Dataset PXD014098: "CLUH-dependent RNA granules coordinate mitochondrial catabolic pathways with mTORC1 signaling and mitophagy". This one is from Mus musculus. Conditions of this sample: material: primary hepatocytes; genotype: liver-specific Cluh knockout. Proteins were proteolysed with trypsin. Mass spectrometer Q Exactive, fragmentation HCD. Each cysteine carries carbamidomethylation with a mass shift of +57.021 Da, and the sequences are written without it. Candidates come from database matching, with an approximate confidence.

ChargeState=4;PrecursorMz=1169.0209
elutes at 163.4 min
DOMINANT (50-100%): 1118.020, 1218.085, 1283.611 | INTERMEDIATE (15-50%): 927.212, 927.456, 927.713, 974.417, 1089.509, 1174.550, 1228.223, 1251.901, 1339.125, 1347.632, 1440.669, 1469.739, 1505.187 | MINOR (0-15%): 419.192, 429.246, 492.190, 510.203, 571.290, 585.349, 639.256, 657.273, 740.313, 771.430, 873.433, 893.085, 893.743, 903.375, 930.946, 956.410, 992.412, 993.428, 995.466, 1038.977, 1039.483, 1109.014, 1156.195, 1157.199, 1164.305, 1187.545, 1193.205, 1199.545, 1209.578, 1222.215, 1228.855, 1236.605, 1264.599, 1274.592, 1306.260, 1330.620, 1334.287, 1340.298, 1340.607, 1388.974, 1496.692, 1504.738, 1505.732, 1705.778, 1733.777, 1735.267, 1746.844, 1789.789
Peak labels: y4 (429.246), y5 +R (585.349), y6 +W (771.430), y14 2+ (873.433), y15 2+ +D (930.946), y16 2+ +E (995.466), y17 2+ +S (1038.977), y18 2+ +T (1089.509), y19 2+ +G (1118.020), y20 2+ +L (1174.550), y21 2+ +S (1218.085), y22 2+ +M (1283.611), y23 2+ +Q (1347.632), y24 2+ +W (1440.669), y30 2+ (1733.777), y30 3+ (1156.195), b4 (510.203), b5 +F (657.273), b8 +TYA (992.412), y19-H2O 2+ (1109.014), y21-NH3 2+ (1209.578), y22-H2O 2+ (1274.592), y23-NH3 2+ (1339.125), b4-H2O (492.190), b5-H2O (639.256), b6-H2O (740.313), b7-H2O (903.375), b8-H2O (974.417)
Top candidate: FTCTFTYASQGGTNEQWQMSLGTSEDSQHFTCTIWRPQGK (90%)
Modified residues: only the fixed ones
Molecular formula: C202H294N56O67S3
Calculated mass: 4672.0482 Da
Precursor mass error: +1.3 ppm
Source protein: Myeloid-derived growth factor (Mydgf, Q9CPT4)
Protein positions: 54-93
Order not fixed by the main ion series: F1-T4, T6-A8, S9-Q10, G11-Q16, S27-I34, P37-K40